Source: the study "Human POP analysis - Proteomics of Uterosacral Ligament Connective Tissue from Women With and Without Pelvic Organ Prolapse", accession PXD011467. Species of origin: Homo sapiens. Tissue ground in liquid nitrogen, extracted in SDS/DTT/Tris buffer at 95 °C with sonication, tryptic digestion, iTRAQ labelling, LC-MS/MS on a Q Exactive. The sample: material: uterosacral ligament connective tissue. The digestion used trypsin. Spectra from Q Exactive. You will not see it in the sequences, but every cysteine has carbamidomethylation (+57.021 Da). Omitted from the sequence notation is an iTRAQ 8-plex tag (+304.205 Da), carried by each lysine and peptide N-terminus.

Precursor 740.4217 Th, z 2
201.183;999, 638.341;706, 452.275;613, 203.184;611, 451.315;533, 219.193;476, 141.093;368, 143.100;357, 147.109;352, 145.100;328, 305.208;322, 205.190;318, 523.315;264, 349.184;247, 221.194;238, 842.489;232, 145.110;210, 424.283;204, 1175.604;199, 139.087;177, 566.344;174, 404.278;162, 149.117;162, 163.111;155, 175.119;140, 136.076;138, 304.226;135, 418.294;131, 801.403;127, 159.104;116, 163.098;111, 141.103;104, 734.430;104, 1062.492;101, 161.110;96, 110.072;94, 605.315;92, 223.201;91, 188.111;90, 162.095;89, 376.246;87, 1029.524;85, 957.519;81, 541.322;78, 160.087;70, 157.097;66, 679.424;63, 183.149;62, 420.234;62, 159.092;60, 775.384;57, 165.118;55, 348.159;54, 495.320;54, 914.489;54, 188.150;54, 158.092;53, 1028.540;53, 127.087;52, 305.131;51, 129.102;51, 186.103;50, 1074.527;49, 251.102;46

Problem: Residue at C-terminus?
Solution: K (lysine).

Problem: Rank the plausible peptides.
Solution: FAN[Deamidated]YIDK
ID confidence: 99%

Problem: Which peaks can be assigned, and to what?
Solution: 638.341: b3 | 452.275: b1 | 451.315: y1 | 305.208: whole tag | 523.315: b2 | 842.489: y4 | 424.283: a1 | 566.344: y2 | 136.076: immonium Y | 801.403: b4 | 1029.524: b6 | 957.519: y5 | 679.424: y3 | 495.320: a2 | 914.489: b5 | 1028.540: y6

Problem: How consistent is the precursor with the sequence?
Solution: By calculation the m/z is 740.4188, which means an error of +3.9 ppm.